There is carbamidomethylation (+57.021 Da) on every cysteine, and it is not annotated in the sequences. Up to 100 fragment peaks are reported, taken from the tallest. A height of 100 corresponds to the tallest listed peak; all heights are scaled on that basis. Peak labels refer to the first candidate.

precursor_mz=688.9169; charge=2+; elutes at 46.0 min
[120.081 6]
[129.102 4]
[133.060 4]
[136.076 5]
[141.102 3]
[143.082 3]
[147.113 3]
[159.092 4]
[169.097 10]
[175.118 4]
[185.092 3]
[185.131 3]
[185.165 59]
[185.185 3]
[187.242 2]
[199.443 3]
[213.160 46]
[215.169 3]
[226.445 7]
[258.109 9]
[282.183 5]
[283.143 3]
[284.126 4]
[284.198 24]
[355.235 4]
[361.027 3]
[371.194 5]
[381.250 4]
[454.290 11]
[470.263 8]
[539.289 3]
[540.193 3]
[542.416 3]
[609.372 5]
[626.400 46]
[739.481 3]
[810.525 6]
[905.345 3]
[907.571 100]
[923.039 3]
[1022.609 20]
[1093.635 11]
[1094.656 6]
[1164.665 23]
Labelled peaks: internal-PA-CO 141.10; internal-AA 143.08; internal-PA 169.10; y1+ 175.12; a2+ 185.17; b2+ 213.16; internal-AAD 258.11; internal-PAI 282.18; internal-ADP 284.13; b3+ 284.20; b4+ 355.24; internal-IAAD 371.19; y8++ 454.29; b5+ 470.26; y5-NH3+ 609.37; y5+ 626.40; y6+ 739.48; y7+ 810.53; y8+ 907.57; y9+ 1022.61; y10+ 1093.64; y11+ 1164.67
Interpretation: VIAADPAIPQLLR [almost certain, 99%]
Mods: none; Share of listed intensity explained: 83%; Bonds covered: 8 of 12

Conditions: The study examines the function of DivIVA-domain proteins of Mycobacterium smegmatis, here the interaction partners of Msm5083 in lipid biogenesis. Anti-FLAG immunoprecipitates from a strain expressing 3XFLAG-tagged Msm5083 and from a control strain carrying the empty 3XFLAG vector, both grown 12 h, were compared in four biological replicates each. Recorded for this sample: organism: Mycobacterium smegmatis; material: cell lysate immunoprecipitate; treatment: anti-FLAG pull-down; time: 12 h growth. Enzymatic digestion was performed using trypsin. These are HCD spectra acquired on orbitrap.